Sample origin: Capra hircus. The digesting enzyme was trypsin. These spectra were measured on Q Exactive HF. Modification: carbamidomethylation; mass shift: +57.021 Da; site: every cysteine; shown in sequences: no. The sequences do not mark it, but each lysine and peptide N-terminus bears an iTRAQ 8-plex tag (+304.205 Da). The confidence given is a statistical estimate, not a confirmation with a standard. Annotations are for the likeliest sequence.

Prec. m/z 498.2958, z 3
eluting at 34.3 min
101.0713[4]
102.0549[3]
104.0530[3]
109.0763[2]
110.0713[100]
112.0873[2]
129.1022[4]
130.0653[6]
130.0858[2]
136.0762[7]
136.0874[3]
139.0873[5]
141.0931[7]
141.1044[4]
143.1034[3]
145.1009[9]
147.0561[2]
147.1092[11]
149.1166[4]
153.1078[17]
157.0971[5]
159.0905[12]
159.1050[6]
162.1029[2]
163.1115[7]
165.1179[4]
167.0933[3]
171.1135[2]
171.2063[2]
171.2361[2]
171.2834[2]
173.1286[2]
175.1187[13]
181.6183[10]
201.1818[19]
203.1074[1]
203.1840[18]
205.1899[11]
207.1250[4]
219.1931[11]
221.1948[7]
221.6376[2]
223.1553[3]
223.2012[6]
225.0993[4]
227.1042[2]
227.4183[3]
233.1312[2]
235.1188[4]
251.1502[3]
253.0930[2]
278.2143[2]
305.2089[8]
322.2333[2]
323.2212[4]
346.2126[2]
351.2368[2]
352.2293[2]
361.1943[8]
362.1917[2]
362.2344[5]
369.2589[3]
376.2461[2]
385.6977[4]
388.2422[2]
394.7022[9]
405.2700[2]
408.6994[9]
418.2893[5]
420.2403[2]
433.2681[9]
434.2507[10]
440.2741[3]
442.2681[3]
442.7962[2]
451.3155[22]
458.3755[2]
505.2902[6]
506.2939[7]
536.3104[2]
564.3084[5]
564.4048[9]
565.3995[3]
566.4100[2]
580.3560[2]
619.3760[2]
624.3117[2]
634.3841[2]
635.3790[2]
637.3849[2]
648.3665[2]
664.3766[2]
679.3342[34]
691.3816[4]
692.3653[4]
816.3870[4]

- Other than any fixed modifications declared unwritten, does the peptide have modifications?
  No, there is none to report.

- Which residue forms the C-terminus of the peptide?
  Lysine (K).

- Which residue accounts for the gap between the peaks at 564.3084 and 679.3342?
  A residue mass of 115.0269, that of aspartate (D), matches the observed gap of 115.0258.

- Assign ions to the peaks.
  110.0713 [immonium H], 679.3342 [b4], 451.3155 [y1], 408.6994 [b5^2+], 433.2681 [b2], 305.2089 [cleaved tag], 362.2344 [b1], 564.3084 [b3], 816.3870 [b5], 104.0530 [immonium M], 536.3104 [a3], 405.2700 [a2]

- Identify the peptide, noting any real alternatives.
  GAMDHLLK [near certain]

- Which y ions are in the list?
  y1.